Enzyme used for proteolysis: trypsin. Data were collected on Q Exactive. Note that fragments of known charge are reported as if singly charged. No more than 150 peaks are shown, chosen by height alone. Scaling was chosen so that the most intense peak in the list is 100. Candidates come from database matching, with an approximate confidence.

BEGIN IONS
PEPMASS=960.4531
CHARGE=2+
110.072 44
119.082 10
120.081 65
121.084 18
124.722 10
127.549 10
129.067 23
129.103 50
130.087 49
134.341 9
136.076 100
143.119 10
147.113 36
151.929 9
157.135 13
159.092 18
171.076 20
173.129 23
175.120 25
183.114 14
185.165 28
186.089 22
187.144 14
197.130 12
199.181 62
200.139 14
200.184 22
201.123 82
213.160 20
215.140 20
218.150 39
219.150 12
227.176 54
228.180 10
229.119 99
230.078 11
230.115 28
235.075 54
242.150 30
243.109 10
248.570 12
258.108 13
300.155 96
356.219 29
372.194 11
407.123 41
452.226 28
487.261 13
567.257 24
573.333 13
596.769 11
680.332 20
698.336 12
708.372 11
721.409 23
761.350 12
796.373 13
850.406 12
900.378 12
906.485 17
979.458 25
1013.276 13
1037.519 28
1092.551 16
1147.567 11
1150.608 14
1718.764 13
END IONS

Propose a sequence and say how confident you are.
M(+15.99)SGDYSLLMWFNQIAK - confident, 99%

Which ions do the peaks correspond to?
147.11 y1 +K | 218.15 y2 +A | 573.33 y5 +NQI | 906.49 y7 +WF | 1037.52 y8 +M | 1150.61 y9 +L | 235.08 b2 +M(+15.99)S | 407.12 b4 +GD | 129.10 y1-H2O | 130.09 y1-NH3 | 200.14 y2-H2O | 201.12 y2-NH3 | 171.08 b2-CH4SO | 120.08 imm(F) | 136.08 imm(Y) | 159.09 imm(W) | 121.08 imm(F) 13C

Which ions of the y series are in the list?
y1, y2, y5, y7, y8 and y9.

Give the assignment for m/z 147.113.
Assignment for m/z 147.113: y1, i.e. the last residue (K), charge 1+.

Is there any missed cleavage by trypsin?
Count: 0.